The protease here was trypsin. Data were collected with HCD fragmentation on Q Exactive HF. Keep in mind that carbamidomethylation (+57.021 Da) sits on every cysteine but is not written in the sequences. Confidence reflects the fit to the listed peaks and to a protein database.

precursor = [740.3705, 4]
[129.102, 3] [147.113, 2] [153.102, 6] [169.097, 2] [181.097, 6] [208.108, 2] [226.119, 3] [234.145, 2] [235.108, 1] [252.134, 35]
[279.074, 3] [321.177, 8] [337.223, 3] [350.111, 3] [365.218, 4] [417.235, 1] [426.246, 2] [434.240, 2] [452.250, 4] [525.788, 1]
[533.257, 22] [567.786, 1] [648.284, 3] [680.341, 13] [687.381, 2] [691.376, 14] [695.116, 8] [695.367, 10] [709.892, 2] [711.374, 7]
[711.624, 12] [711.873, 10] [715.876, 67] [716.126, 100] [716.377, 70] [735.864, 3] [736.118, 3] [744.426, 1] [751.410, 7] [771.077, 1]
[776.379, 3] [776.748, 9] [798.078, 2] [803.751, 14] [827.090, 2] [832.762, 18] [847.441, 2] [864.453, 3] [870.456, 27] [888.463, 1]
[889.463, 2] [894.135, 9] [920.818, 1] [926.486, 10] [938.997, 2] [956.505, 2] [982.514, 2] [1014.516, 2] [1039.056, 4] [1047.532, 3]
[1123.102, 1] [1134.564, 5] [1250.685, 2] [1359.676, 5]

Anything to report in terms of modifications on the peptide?
Yes: phosphorylation on T1.

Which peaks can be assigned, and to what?
y1 = 147.113; y2 = 234.145; y3 = 321.177; y5 = 533.257; y6 = 648.284; y7 = 776.379; y8 = 889.463; y10 = 1047.532; y11 = 1134.564; y11++ = 567.786; y13 = 1359.676; y13++ = 680.341; y19++ = 1014.516; y22+++ = 803.751; y23+++ = 832.762; y24+++ = 870.456; y25+++ = 894.135; y26+++ = 926.486; y26++++ = 695.116; b2 = 279.074; b3 = 350.111; y1-H2O = 129.102; b2-H3PO4 = 181.097; b3-H3PO4 = 252.134; b4-H3PO4 = 365.218; b5-H3PO4 = 452.250; b8-H3PO4++ = 417.235; b13-H3PO4++ = 687.381; b14-H3PO4++ = 751.410; prec-H3PO4++++ = 715.876; prec-H2O++++ = 735.864; prec-NH3++++ = 736.118; PA internal = 169.097; PQ internal = 226.119; y26++++ isotope = 695.367; prec-H3PO4++++ isotope = 716.126; prec-H3PO4++++ 2nd isotope = 716.377

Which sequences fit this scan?
* T(ph)PALSPQRPLTTQQPQSGTLKDPDSSK (confidence 0.99)